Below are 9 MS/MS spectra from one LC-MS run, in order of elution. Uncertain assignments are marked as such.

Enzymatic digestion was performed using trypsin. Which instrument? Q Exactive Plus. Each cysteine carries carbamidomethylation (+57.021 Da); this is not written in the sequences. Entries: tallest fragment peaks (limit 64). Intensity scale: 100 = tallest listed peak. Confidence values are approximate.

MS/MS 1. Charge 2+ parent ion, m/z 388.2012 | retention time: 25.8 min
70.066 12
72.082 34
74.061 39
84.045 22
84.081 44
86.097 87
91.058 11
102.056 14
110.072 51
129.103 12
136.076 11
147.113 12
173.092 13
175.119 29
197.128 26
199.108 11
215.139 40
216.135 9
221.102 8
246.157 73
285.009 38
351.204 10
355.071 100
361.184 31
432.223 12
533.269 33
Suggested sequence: ELTADAR, 95%
Bonds covered: 5 of 6
Assigned peaks:
ion	m/z
imm T	74.061
imm E-H2O	84.045
imm L/I	86.097
a1	102.056
internal-TA	173.092
y1	175.119
a2	215.139
y2	246.157
y3	361.184
y4	432.223
y5	533.269

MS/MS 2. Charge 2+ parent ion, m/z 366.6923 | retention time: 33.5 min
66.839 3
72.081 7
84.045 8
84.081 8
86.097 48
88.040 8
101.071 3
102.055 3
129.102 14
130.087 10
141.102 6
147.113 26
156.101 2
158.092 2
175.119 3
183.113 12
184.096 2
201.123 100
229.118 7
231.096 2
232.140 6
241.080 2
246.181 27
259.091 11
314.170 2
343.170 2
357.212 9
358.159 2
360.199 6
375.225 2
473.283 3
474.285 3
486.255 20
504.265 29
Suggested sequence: unidentified

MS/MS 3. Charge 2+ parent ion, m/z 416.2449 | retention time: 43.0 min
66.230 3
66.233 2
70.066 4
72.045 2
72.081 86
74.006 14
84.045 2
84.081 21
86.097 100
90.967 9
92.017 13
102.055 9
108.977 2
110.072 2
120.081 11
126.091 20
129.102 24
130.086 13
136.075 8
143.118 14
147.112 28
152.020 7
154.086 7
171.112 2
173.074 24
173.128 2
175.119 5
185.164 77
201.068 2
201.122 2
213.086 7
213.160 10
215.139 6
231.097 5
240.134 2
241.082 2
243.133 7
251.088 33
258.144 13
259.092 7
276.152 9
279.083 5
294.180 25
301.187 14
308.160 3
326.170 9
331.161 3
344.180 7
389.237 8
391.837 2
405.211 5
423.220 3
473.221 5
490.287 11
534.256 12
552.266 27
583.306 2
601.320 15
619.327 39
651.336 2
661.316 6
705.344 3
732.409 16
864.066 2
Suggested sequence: VIETLEK, 95%
Bonds covered: 6 of 6
Protein match: Merozoite surface protein 1 (PBANKA_0831000, A0A509ALB2)
Assigned peaks:
ion	m/z
imm V	72.081
imm E-H2O	84.045
imm K-NH3	84.081
imm L/I	86.097
imm E	102.055
y1-H2O	129.102
y1-NH3	130.086
y1	147.112
a2	185.164
internal-ET-H2O	213.086
b2	213.160
internal-TL	215.139
internal-ET	231.097
internal-IE	243.133
y2-H2O	258.144
y2	276.152
internal-IET-H2O	326.170
internal-IET	344.180
y3	389.237
internal-ETLE	473.221
y4	490.287
y5-H2O	601.320
y5	619.327
y6	732.409

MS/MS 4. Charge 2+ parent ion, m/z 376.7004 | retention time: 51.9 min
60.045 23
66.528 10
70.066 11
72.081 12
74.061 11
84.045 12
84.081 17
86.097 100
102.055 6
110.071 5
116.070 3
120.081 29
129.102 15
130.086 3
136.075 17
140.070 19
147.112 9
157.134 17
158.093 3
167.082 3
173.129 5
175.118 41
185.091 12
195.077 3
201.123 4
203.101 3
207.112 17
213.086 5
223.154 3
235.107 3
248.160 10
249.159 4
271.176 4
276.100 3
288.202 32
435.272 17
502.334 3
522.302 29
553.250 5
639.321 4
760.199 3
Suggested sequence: no confident match

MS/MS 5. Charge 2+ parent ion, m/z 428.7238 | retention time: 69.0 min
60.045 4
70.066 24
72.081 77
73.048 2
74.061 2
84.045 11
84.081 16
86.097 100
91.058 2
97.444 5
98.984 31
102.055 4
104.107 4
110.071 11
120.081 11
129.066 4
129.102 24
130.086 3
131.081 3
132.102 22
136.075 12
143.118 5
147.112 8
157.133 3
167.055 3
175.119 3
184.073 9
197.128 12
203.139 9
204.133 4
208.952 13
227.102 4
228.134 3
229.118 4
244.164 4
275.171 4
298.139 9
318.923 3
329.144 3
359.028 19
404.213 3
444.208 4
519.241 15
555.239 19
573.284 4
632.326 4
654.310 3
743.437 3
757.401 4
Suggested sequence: (-17.03)-QILDEAGK, 95%
Bonds covered: 6 of 7
Assigned peaks:
ion	m/z
a1	84.045
imm K-NH3	84.081
imm L/I	86.097
imm E	102.055
y1-H2O	129.102
y1-NH3	130.086
y1	147.112
a2	197.128
y2	204.133
y3	275.171
y4	404.213
y5	519.241
y6	632.326

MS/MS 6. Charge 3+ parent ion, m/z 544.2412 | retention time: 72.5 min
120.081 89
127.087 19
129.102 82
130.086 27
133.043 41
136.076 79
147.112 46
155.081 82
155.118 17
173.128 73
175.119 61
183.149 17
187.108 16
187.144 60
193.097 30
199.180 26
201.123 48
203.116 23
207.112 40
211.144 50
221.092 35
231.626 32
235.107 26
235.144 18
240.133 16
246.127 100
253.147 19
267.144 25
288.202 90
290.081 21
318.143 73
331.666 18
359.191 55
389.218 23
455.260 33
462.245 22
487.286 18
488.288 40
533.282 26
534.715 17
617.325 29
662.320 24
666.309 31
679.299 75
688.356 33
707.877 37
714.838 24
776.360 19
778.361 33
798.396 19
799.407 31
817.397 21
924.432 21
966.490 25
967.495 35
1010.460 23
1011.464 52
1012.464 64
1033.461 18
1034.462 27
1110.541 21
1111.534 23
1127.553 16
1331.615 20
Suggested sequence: CLSFECPENYRR, 45%
Assigned peaks:
ion	m/z
imm F	120.081
a1	133.043
imm Y	136.076
y1	175.119
a2	246.127
y10(2+)	679.299
y6-NH3	817.397

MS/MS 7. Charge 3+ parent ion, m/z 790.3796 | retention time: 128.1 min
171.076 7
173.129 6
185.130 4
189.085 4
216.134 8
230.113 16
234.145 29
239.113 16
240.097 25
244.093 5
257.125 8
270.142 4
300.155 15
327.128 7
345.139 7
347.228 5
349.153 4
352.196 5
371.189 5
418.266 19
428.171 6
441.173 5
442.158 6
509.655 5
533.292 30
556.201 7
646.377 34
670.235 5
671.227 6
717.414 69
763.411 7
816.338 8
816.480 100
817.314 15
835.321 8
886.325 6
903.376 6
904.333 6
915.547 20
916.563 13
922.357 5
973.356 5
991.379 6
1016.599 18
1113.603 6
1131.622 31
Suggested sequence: no reliable match

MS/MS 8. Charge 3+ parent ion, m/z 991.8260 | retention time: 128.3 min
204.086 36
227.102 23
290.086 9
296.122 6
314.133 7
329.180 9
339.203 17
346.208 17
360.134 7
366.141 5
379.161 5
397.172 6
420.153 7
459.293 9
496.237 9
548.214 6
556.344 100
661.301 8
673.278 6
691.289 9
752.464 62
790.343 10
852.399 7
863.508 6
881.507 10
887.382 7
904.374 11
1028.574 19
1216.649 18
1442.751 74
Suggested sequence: unassigned

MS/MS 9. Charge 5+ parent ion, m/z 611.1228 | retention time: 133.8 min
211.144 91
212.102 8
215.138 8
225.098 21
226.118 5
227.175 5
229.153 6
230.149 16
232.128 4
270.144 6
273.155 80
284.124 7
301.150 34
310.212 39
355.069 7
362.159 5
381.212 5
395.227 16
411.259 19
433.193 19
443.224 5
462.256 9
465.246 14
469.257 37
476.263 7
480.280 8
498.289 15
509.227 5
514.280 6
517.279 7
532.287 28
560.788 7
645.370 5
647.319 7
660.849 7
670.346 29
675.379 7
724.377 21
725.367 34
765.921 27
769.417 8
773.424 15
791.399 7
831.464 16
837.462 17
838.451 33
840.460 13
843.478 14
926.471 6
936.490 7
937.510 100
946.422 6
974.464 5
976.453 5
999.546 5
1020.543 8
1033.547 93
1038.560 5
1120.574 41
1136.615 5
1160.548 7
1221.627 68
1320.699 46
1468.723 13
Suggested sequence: not identified
Part of the spectrum fits: LLSHCLLVTLASHHPADFTPAVHASLDK [z=5] - b2 227.175, y4 462.256, b6 724.377, y7 769.417, b7 837.462, y8 840.460, y9 937.510, y10 1038.560